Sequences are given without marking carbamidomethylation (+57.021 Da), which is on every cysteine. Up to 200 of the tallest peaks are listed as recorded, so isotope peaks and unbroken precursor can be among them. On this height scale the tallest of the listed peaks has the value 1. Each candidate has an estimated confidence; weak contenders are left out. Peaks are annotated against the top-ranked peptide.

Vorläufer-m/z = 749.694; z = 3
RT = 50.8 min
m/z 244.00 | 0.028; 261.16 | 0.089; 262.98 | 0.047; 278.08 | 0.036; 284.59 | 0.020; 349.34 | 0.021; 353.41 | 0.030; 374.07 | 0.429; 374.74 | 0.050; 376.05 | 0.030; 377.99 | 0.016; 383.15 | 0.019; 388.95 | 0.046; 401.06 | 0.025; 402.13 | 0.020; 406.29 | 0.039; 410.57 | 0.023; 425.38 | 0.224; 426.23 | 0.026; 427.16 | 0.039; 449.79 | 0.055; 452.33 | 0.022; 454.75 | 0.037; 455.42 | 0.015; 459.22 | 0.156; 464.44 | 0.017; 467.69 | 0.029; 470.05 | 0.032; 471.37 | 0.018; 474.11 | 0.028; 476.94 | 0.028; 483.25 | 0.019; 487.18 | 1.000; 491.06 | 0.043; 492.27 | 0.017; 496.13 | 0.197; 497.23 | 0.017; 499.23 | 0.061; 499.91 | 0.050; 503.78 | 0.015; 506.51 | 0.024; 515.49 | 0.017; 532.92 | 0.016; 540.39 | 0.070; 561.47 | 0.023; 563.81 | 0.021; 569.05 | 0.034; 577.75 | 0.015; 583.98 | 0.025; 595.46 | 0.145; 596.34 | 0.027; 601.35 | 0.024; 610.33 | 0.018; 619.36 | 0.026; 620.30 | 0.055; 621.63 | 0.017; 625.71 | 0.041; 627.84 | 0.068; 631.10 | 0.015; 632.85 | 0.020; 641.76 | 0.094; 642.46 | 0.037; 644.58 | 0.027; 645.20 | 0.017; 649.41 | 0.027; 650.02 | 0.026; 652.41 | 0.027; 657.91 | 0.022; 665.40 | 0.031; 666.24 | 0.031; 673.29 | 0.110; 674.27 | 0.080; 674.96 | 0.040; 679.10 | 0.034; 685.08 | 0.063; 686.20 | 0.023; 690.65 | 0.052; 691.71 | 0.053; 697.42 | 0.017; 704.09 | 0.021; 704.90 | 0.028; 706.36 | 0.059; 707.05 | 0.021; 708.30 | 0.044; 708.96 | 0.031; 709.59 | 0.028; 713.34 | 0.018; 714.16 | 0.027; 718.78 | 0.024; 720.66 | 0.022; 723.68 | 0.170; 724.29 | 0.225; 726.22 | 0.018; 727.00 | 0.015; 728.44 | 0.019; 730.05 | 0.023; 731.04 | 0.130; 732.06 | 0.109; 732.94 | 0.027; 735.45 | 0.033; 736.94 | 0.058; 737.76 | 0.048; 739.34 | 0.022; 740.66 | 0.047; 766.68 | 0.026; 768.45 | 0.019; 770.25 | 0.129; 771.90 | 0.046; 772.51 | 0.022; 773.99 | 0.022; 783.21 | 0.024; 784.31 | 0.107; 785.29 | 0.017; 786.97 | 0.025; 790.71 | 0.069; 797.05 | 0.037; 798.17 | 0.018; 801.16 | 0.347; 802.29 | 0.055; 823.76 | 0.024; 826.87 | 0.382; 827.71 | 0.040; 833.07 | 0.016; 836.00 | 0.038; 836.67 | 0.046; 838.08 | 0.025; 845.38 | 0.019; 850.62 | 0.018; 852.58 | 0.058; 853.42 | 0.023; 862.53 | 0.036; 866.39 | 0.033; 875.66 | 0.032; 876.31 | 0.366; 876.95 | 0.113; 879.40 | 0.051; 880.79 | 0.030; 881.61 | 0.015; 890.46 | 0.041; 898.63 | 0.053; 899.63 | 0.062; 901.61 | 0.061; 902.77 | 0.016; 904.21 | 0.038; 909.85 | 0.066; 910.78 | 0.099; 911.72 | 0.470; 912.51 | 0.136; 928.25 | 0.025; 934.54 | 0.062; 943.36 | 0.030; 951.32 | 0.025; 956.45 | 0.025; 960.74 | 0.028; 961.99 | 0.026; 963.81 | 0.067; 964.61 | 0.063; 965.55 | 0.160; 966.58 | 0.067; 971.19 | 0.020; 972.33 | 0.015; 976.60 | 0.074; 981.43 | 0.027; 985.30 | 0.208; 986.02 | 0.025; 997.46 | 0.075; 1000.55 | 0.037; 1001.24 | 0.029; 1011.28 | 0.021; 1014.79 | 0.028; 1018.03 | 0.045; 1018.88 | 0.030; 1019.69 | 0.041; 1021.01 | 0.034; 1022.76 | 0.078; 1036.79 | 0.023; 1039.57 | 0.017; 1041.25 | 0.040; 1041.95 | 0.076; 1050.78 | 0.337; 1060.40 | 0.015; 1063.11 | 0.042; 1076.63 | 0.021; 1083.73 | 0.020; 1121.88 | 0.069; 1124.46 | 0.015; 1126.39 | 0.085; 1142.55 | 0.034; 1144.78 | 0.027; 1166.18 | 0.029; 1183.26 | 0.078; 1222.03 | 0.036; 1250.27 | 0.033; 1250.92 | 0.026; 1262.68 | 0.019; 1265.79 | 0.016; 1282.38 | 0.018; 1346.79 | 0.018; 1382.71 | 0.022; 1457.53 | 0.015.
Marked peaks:
911.72	b_17^2
826.87	b_15^2
876.31	b_16^2
801.16	b_7
1050.78	b_19^2
724.29	y_13^2
425.38	y_3
985.30	b_18^2
496.13	y_4
965.55	y_8
595.46	y_5
770.25	b_14^2
784.31	b_7-NH3
641.76	b_12^2
261.16	y_2-NH3
1126.39	b_10
997.46	b_9
966.58	y_8 13C
802.29	b_7 13C
596.34	y_5 13C
426.23	y_3 13C
497.23	y_4 13C
785.29	b_7-NH3 13C
Hits:
* ASM[Oxidation]YNAM[Oxidation]PVEGVEQLVAFMK [very high]
Modifications: oxidation on M3 and oxidation on M7 | Chemical formula: C98H155N23O31S3 | Theoretical neutral mass: 2246.0421 Da | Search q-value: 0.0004 | From protein: Phosphoserine aminotransferase (serC, A0A136WHW9) | Taxon: Anaerotignum neopropionicum | Precursor neutral mass: 2246.060 Da | Order not fixed by the main ion series: A1-M7, P8-V9, G11-V12, E13-Q14

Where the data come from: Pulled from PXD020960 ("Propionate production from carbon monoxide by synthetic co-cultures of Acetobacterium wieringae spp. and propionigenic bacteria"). The study's record names Acetobacterium wieringae and Anaerotignum neopropionicum DSM 3847. Recorded for this sample: strain: Acetobacterium wieringae strain JM + Anaerotignum neopropionicum DSM 3847; material: cell pellet; treatment: carbon monoxide with 20 mM acetate; medium: basal medium with 1 mM formate, 0.1 g/L yeast extract, 20 mM acetate, CO/N2/CO2 (50:30:20) headspace; time: day 15; extract: SDS lysate, in-gel trypsin digest; fraction: gel slice 2. Protein cleavage by trypsin. The mass spectrometer used was LTQ Orbitrap, with CID as the fragmentation method. MS2 resolution: low (0.5 m/z tolerance).